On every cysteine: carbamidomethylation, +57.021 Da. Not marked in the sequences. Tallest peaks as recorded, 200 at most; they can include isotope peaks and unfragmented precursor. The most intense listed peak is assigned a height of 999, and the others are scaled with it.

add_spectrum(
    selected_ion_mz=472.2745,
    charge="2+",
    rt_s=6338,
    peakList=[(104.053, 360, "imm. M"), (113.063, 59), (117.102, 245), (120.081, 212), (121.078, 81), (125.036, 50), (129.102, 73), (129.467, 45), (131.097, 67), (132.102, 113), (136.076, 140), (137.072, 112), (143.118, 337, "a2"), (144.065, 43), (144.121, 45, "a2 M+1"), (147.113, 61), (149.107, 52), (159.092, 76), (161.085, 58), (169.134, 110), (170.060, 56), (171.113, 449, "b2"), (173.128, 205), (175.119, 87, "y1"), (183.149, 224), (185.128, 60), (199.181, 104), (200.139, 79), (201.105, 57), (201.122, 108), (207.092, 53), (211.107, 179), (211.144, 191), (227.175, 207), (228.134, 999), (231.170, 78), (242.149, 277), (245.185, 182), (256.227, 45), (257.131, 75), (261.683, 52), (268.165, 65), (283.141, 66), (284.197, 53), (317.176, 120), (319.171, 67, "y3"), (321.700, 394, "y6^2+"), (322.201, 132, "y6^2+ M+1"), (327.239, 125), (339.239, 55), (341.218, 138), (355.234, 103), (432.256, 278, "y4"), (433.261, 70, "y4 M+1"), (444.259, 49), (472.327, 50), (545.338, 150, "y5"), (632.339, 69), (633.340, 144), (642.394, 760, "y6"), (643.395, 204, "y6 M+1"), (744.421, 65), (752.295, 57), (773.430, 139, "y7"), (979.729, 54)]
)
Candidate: AVMPIISGR [secure, 99%]
Molecular formula: C41H74N12O11S; Error: +2.5 ppm; Backbone bonds with an ion: 6 of 8; Measured neutral mass: 942.534 Da; Residues whose order the peaks leave open: A1-V2, S7-G8

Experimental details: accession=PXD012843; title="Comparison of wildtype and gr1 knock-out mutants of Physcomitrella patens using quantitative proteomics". The sample under study is from Physcomitrium patens. The study asks how loss of the plastid/mitochondrial glutathione reductase GR1 affects the moss proteome and redox balance. Wild-type background (redox sensor line) and gr1 knockout protonema were metabolically labelled with 15N and mixed, under low light or after 1 h of high light, with one label swap per light condition. The sample: material: protonema; treatment: high light; time: 1 h; mixed genotypes: wild type background (plastid roGFP2 sensor line) and gr1 knockout. Cleaved with trypsin. Acquisition: HCD on Q Exactive.